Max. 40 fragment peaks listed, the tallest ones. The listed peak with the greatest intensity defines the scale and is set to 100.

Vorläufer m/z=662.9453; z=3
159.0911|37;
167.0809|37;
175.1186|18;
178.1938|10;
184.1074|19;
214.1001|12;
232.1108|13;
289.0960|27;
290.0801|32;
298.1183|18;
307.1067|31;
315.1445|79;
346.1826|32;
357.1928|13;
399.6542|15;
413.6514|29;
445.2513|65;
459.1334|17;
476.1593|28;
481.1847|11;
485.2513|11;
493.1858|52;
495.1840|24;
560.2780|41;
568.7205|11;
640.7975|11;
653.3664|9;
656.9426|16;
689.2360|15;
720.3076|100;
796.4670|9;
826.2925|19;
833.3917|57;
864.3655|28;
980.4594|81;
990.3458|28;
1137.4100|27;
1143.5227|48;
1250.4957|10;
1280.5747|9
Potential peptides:
* QMGTEC[Carbamidomethyl]HYFIC[Carbamidomethyl]DVGNR, 99%
Mods: carbamidomethylation on C6 and carbamidomethylation on C11 | Molecular formula: C82H123N25O27S3 | Theoretical neutral mass: 1985.8182 Da | Error: -2.1 ppm | Explained intensity: 62% | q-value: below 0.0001 | Precursor neutral mass: 1985.814 Da | Order not fixed by the main ion series: Q1-M2, G3-C6, G14-N15
Annotation: 175.1186 = y1 | 232.1108 = a2 | 290.0801 = int. EC[Carbamidomethyl] | 346.1826 = y3 | 413.6514 = b7-H2O++ | 445.2513 = y4 | 495.1840 = b8-H2O++ | 560.2780 = y5 | 568.7205 = b9-H2O++ | 640.7975 = y10++ | 656.9426 = prec-H2O+++ | 689.2360 = b6-H2O | 720.3076 = y6 | 826.2925 = b7-H2O | 833.3917 = y7 | 864.3655 = y14++ | 980.4594 = y8 | 990.3458 = b8-NH3 | 1137.4100 = b9-NH3 | 1143.5227 = y9 | 1250.4957 = b10-NH3 | 1280.5747 = y10

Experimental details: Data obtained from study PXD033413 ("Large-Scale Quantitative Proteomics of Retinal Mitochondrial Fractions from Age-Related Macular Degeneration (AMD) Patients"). Biological source: Homo sapiens. Experimental condition: material: retinal pigment epithelium, organelle-enriched fraction; clinical group: no AMD (Minnesota Grading System stage 1). Digestion enzyme: trypsin. These spectra were measured on Orbitrap Fusion Lumos.